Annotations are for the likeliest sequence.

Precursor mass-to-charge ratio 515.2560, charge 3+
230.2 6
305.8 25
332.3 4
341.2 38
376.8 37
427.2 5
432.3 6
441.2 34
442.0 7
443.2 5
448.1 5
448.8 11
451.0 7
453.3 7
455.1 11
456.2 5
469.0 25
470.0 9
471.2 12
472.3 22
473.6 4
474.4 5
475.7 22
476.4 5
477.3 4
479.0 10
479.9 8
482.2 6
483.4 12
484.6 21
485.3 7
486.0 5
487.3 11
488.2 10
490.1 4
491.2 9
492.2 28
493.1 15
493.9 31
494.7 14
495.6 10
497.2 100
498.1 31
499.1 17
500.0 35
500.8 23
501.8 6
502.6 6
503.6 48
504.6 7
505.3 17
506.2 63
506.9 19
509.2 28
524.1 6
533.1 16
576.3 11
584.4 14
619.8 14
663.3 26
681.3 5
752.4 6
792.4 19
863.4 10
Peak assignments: 305.8: b3++, 341.2: b4++, 376.8: b5++, 441.2: b6++, 475.7: b7-H2O++, 482.2: b2, 484.6: b7++, 487.3: y4-H2O, 505.3: y4, 509.2: precursor-H2O+++, 576.3: y5, 584.4: b9++, 619.8: b10++, 663.3: y6 or b4-H2O, 681.3: b4, 752.4: b5, 792.4: y7, 863.4: y8
Leading candidate: [+229.1629]-HDQAAESAQAMR
P(correct): 0.99
Next best: none in contention
Chemical formula: C59[13C]4H103N20[15N]O22S
Theoretical neutral mass: 1542.7412 Da
Precursor mass error: +3.2 ppm
Bond coverage: 9 of 11
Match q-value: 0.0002

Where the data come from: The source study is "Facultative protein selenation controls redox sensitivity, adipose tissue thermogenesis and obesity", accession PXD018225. Sampled organism(s): Mus musculus. enzyme=trypsin. Fragmentation: CID; instrument: LTQ Orbitrap Velos. Fragment tolerance: 0.5 m/z.